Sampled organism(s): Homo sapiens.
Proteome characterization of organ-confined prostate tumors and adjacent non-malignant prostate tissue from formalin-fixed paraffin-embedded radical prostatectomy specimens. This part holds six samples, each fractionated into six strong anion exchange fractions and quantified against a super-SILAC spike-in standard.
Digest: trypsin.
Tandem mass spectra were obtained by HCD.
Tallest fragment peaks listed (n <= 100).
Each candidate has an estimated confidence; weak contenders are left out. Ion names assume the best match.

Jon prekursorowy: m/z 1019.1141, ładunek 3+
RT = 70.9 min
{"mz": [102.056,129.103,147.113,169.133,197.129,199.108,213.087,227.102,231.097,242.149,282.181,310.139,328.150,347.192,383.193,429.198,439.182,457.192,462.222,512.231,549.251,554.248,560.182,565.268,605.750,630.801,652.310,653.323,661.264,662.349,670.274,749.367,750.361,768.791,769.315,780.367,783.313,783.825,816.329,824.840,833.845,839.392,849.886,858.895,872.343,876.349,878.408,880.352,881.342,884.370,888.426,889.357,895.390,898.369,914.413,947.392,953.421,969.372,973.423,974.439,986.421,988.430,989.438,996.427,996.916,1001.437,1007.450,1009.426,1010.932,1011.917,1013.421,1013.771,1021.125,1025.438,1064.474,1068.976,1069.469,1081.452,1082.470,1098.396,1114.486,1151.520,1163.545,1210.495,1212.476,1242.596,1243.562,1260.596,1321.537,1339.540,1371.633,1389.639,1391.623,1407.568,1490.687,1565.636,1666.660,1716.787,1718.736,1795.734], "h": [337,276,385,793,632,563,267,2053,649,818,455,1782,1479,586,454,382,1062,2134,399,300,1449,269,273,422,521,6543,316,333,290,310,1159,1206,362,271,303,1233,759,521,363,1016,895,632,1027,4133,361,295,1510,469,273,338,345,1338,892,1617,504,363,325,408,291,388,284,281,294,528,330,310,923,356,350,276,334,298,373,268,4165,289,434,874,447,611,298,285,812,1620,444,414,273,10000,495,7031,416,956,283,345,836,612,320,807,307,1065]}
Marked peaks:
147.113 → y1
347.192 → y3
462.222 → y4
549.251 → y5
749.367 → y7
878.408 → y8
1007.450 → y9
1064.474 → y10
1163.545 → y11
1260.596 → y12
630.801 → y12++
1389.639 → y13
1490.687 → y14
1716.787 → y16
858.895 → y16++
242.149 → b2
565.268 → b5
652.310 → b6
780.367 → b7
895.390 → b8
1081.452 → b10
1210.495 → b11
605.750 → b11++
1339.540 → b12
670.274 → b12++
1565.636 → b14
783.313 → b14++
833.845 → b15++
1795.734 → b16
898.369 → b16++
996.427 → b18++
129.103 → y1-H2O
989.438 → y9-H2O
1242.596 → y12-H2O
1243.562 → y12-NH3
1371.633 → y13-H2O
849.886 → y16-H2O++
914.413 → y17-H2O++
1321.537 → b12-H2O
661.264 → b12-H2O++
824.840 → b15-H2O++
889.357 → b16-H2O++
169.133 → int. PV-CO
197.129 → int. PV
199.108 → int. EP-CO
213.087 → int. ET-H2O
227.102 → int. EP
231.097 → int. ET
310.139 → int. PET-H2O
328.150 → int. PET
383.193 → int. EPVG
457.192 → int. EPET
554.248 → int. PETEP
102.056 → imm(E)
Putative peptide: LQGEHSQN(deam)GEEEPETEPVGEESISDAEK
Estimated confidence: 0.98
Mass error: +4.7 ppm
Matched intensity: 81%
Bonds covered: 20 of 27
Protein match: RILP-like protein 1 (RILPL1, Q5EBL4)
Organism: Homo sapiens